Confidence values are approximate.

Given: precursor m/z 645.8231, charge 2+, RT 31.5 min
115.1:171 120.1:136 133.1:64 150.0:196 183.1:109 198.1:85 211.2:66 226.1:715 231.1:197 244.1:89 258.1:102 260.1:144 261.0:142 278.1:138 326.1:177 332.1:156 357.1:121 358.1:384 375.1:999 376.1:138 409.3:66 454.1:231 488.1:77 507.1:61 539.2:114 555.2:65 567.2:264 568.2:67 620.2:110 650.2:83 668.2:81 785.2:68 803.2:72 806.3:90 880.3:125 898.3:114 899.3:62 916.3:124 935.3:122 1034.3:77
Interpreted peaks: 150.0 -> y1 +M, 278.1 -> y2 +Q, 375.1 -> y3 +P, 488.1 -> y4 +L, 803.2 -> b7, 916.3 -> b8 +L, 133.1 -> y1-17, 260.1 -> y2-18, 357.1 -> y3-18, 358.1 -> y3-17, 231.1 -> b2-18, 332.1 -> b3-18, 785.2 -> b7-18, 898.3 -> b8-18, 376.1 -> y3 iso1
Call: FTTPIDQLPQM - 0.90
Modified residues: none
Chemical formula: C58H91N13O18S
Monoisotopic mass: 1289.6326 Da
Matched intensity: 47%
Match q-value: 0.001
From protein: Transcription initiation factor IIB (TfIIB, P29052)
Order taken from the database: F1-Q7

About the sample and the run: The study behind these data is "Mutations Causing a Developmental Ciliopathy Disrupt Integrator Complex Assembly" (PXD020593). The study's record names Drosophila melanogaster and Homo sapiens. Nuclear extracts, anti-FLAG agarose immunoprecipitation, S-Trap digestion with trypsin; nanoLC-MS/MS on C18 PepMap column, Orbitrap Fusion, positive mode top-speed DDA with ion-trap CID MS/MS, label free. Sample conditions: strain: S2. Proteins were cut into peptides with trypsin. Tandem mass spectra were obtained on Orbitrap Fusion. Fragment m/z values are accurate only to about 0.5.